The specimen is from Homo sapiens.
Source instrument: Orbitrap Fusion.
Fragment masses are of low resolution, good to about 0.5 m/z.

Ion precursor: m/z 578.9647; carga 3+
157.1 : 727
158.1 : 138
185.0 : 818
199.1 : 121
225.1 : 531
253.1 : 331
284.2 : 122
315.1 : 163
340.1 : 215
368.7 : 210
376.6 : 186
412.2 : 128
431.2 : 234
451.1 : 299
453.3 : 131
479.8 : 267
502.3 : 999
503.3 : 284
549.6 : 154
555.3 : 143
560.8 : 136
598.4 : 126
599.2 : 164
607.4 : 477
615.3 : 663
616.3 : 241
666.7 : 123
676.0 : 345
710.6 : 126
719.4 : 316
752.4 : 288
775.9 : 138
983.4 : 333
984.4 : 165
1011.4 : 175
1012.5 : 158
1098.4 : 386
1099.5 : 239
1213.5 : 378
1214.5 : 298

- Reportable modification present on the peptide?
  Yep: a heavy SILAC label on R16.

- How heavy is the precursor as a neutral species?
  It is 1733.872 Da, since (m/z − 1.00728) × 3 gives that value.

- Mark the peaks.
  y_2 +VR(+10.01)	284.2
y_3 +F	431.2
y_4 +A	502.3
y_5 +L	615.3
y_6 +H	752.4
y_6++	376.6
y_9 +GSD	1011.4
y_10 +S	1098.4
y_11 +D	1213.5
y_11++	607.4
y_12++ +H	676.0
y_12+++	451.1
y_13++ +S	719.4
y_13+++	479.8
y_15+++ +LL	555.3
b_10	983.4
b_11++ +H	560.8
a_2	157.1
y_1 or b_2	185.0
y_11-H2O++ or y_5-NH3	598.4
y_14++ or b_15++	775.9
y_4 isotope	503.3
y_5 isotope	616.3
b_10 isotope	984.4
y_10 isotope	1099.5
y_11 isotope	1214.5

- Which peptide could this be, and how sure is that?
  ALLSHDSGSDHLAFVR(+10.01)
Probability: 99%

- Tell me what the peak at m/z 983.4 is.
  The signal at m/z 983.4 is annotated b_10: the first 10 residues (ALLSHDSGSD), charge 1+.

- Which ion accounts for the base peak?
  The ion observed at m/z 502.3 is y_4. It represents the last 4 residues (AFVR), charge 1+.

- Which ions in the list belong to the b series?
  b10 and b11.

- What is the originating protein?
  ATP-dependent RNA helicase DHX30 (DHX30, Q7L2E3), residues 926 to 941.